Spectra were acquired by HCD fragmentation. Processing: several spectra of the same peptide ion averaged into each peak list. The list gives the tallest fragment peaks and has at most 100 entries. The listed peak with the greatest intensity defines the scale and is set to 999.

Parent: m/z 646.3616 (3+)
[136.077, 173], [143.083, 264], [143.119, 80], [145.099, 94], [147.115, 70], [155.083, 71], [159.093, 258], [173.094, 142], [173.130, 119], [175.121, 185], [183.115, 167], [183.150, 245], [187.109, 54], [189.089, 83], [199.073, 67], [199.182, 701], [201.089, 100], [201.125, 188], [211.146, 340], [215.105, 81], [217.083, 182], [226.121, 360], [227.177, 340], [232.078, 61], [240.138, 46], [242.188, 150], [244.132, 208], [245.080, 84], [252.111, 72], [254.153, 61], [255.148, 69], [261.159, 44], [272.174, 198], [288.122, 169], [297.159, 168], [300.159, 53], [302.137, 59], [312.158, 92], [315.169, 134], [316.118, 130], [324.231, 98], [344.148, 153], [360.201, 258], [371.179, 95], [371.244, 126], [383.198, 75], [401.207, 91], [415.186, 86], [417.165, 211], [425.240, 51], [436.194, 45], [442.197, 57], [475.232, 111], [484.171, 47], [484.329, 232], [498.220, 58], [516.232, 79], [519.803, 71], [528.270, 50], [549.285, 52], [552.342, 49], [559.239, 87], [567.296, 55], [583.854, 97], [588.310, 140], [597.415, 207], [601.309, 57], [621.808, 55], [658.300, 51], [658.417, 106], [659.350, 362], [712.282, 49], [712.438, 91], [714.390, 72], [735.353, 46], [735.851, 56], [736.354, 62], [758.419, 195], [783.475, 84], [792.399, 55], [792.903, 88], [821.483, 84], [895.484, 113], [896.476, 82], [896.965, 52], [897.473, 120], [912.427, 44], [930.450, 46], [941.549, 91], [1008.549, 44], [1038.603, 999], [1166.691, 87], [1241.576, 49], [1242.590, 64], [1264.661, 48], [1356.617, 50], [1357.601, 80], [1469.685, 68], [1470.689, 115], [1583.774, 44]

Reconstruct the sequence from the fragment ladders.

Precursor neutral mass is 1936.063 Da (m/z 646.3616, charge state 3+).

Here is the y series, read from the C-terminus and starting from water plus a proton (19.018):
y1 175.121: +156.103 = R
y2 272.174: +97.053 = P
y3 371.244: +99.070 = V
y4 484.329: +113.085 = L/I
y5 597.415: +113.086 = L/I
y6 712.438: +115.023 = D
y7 783.475: +71.037 = A
y9 941.549: +158.074 = a mass that would fit A + S, or G + T
y10 1038.603: +97.054 = P
y11 1166.691: +128.088 = K
From the last y ion to the intact peptide (MH+): 770.38 = residues not identified by this step

Reading the b ions from the N-terminus, with a proton (1.007) as the start:
b ion 143.083: +142.076 = a mass that would fit A + A
b ion 244.132: +101.049 = T
b ion 315.169: +71.037 = A
b ion 559.239: +244.070 = a mass that would fit D + E, or M(+15.99) + P

The complement of y 1166.691 lies 212.15 from b 559.239: a mass that would fit L/I + V

Sequence with mass gaps: <gap 142.076>TA<gap 244.070><gap 212.15>KP<gap 158.074>ADLLVPR. Each L may be isoleucine.

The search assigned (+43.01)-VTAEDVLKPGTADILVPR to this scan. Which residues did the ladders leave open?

(+43.01)-V accounts for the 142.076 gap (calc. 142.074).
ED accounts for the 244.070 gap (calc. 244.070).
VL accounts for the 212.15 gap (calc. 212.152).
GT accounts for the 158.074 gap (calc. 158.069).
Whole peptide: calculated 1936.063 Da, measured 1936.063.

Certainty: 0.99
Fragment assignments:
mz,ion
1038.603,y10
226.121,b2-H2O
143.083,b1
484.329,y4
417.165,TAED internal
244.132,b2
597.415,y5
272.174,y2
175.121,y1
288.122,TAD internal
297.159,b3-H2O
344.148,EDV internal
315.169,b3
316.118,AED internal
371.244,y3
583.854,y11^2+
941.549,y9
401.207,TADI internal
712.438,y6
559.239,b5
1166.691,y11
415.186,AEDV internal
783.475,y7
519.803,y10^2+
255.148,y2-NH3
302.137,TAE internal
442.197,PGTAD internal
300.159,ADI internal